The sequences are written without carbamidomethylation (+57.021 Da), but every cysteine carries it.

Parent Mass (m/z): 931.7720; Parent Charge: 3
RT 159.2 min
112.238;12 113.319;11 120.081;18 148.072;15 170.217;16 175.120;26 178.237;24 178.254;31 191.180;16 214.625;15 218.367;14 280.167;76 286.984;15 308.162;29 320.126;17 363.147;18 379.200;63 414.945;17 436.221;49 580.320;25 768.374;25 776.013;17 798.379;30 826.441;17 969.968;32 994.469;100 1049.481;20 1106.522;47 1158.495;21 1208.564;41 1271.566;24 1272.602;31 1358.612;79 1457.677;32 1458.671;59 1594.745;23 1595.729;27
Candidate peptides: {"(-17.03)-QPVAGFDASPVFHVSNYPEFISMDR": "good, 90%"}
Modified residues: cyclisation to pyroglutamate on the N-terminus
Elemental formula: C128H181N31O38S
Precursor mass error: +1.3 ppm
Explained intensity: 48%
Bond coverage: 9 of 24
From protein: C-type LECtin (hrg-11.2, Q19853)
Position in protein: 738-762
Protein's organism: Caenorhabditis elegans
Measured neutral mass: 2792.294 Da
Residues the ladder does not order: Q1-V3, F6-F12, S15-Y17, P18-E19, F20-D24
Assigned peaks: y8 at 994.469; y11 at 1358.612; a3 at 280.167; b4 at 379.200; b5 at 436.221; y12 at 1457.677; b3 at 308.162; y1 at 175.120; y6 at 768.374; y13 at 1594.745; imm. F at 120.081; int. GFD at 320.126

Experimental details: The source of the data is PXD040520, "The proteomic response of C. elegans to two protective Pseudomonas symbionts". Sample source (organism): Caenorhabditis elegans. The study asks how two protective Pseudomonas isolates from the natural C. elegans microbiota change the host proteome. Wild-type worms were raised on peptone-free medium plates with lawns of P. lurida MYb11, P. fluorescens MYb115 or the control E. coli OP50, and were harvested as young adults, with four biological replicates per diet. Conditions of this sample: material: whole body; genotype: wild type; treatment: Pseudomonas lurida MYb11; time: 12 h post L4 (young adult); medium: peptone-free medium plates. Protein digestion was performed with trypsin. The spectra come from Orbitrap Fusion Lumos, and fragmentation was by HCD.